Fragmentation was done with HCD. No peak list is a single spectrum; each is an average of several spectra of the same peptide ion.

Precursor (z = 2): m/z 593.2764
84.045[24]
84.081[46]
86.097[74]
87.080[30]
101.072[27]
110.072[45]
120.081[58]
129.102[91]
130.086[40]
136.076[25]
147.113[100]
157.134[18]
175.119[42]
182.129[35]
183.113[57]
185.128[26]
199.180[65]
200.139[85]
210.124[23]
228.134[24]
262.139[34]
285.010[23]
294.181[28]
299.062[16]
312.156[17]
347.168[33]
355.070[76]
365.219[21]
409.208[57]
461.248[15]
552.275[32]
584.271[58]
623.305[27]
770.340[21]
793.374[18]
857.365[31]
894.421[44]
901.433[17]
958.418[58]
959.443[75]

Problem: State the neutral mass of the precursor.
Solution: Neutral mass: 1184.538 Da; formula: (m/z − 1.00728) × 2.

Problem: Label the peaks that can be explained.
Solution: immonium E-H2O 84.045; immonium K-NH3 84.081; a1 101.072; immonium F 120.081; y1-H2O 129.102; y1-NH3 130.086; y1 147.113; a2 200.139; b2-H2O 210.124; b2 228.134; y2 294.181; y5(2+) 312.156; y3 365.219; prec-H2O(2+) 584.271; y5 623.305; y6 770.340; y7-CH4SO 793.374; y7 857.365; y8-CH4SO 894.421; y8 958.418

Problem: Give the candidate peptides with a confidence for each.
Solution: QVTSM(ox)EEAFK
Estimated probability: 0.99
Close rivals: none

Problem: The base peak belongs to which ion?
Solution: Identity of m/z 147.113: y1 - the last residue (K), charge 1+.

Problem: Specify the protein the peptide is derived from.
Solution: Putative carbamoyltransferase YgeW (ygeW, Q46803), residues 253 to 262.

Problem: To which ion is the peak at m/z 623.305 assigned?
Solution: m/z 623.305 is y5: the last 5 residues (EEAFK), charge 1+.

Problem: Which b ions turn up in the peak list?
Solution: b2.